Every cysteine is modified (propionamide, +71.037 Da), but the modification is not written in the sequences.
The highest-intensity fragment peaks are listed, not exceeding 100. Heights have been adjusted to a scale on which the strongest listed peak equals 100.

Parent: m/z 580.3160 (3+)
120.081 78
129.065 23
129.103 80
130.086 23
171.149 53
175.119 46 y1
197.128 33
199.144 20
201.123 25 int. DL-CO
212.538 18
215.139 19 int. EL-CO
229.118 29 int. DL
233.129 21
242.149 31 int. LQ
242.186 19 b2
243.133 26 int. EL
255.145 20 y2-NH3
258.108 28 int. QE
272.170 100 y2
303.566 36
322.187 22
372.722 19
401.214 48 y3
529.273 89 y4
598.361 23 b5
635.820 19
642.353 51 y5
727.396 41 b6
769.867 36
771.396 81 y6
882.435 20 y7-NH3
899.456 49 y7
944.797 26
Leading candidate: LKDLQELQELQEPR
Estimated probability: 99%
PTMs: none; Molecular formula: C75H127N21O26; Matched intensity: 59%; Bond coverage: 10 of 13; Precursor neutral mass: 1737.926 Da; Order not fixed by the main ion series: L1-K2, D3-Q5

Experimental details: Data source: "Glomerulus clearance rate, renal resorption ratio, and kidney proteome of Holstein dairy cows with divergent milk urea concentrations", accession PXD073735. The sample under study is from Bos taurus. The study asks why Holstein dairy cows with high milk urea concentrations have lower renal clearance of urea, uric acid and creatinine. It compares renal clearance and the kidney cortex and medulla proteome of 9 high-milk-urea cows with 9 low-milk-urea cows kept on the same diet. The sample: strain: German Holstein; material: kidney cortex and medulla; medium: total mixed ration, 15% crude protein. Cleaved with trypsin. Acquisition instrument: Q Exactive HF.